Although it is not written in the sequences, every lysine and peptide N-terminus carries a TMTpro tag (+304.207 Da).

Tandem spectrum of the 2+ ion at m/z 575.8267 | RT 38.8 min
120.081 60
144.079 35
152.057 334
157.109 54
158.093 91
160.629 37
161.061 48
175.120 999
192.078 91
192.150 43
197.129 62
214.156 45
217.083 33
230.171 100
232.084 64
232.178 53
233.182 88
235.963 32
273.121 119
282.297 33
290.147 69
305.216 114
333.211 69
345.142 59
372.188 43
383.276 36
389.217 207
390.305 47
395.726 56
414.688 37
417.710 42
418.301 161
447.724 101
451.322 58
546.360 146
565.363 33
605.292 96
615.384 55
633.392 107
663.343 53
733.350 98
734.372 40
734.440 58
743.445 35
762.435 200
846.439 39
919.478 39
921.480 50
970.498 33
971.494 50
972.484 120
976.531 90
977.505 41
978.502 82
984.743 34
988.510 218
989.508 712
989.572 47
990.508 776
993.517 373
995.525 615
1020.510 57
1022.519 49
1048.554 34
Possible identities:
* LQSEVDR (confidence 0.99)
Chemical formula: C42[13C]7H84N12[15N]2O17
Calculated monoisotopic mass: 1149.6314 Da
Bond coverage: 6 of 6
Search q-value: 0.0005
What each peak is: y1-H2O (157.109), y1-NH3 (158.093), y1 (175.120), y2-NH3 (273.121), y2 (290.147), cleaved tag (305.216), internal-QSE (345.142), y3-NH3 (372.188), y3 (389.217), a1 (390.305), b1 (418.301), b2 (546.360), y5 (605.292), b3-H2O (615.384), b3 (633.392), y6 (733.350), a4 (734.440), b4 (762.435), b6 (976.531)

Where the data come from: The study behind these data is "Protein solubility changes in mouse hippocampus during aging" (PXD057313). Species: Mus musculus. The sample: run type: fraction series; material: hippocampus; fraction: 27. The digestion used trypsin. Fragmentation: HCD; instrument: Orbitrap Exploris 480.